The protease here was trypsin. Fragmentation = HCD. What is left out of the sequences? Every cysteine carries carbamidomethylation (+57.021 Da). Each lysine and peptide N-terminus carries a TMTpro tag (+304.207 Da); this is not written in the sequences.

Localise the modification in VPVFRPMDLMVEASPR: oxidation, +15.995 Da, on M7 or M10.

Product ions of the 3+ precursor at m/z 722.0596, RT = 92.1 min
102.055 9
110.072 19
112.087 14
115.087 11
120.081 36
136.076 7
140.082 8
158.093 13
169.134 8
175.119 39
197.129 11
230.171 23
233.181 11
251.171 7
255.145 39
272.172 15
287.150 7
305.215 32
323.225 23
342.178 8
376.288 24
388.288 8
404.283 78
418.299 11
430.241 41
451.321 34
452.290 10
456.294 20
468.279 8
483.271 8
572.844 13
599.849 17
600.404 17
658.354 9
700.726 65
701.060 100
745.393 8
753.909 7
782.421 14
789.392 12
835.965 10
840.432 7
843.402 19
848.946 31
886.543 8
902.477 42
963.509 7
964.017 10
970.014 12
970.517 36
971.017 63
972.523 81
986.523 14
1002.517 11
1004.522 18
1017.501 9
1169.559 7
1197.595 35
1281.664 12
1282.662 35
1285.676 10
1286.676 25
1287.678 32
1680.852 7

It is on M7, making the peptide VPVFRPM[+15.9949]DLMVEASPR. A fit to y7 at 789.392, y8 at 902.477 and y9 at 1017.501 is obtained with M7 and not with M10.

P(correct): 99%
Identified fragments: 175.12 [y1], 272.17 [y2], 430.24 [y4], 658.35 [y6], 789.39 [y7], 902.48 [y8], 1017.50 [y9], 404.28 [b1], 600.40 [b3], 452.29 [b5 2+], 753.91 [b10 2+], 158.09 [y1-NH3], 255.15 [y2-NH3], 342.18 [y3-NH3], 1197.60 [y11-CH4SO], 886.54 [b5-NH3], 745.39 [b10-NH3 2+], 986.52 [b15-H2O 2+], 376.29 [a1], 700.73 [p-CH4SO 3+], 102.06 [immonium E], 112.09 [immonium R-NH3], 120.08 [immonium F], 305.22 [intact tag], 701.06 [p-CH4SO 3+ isotope]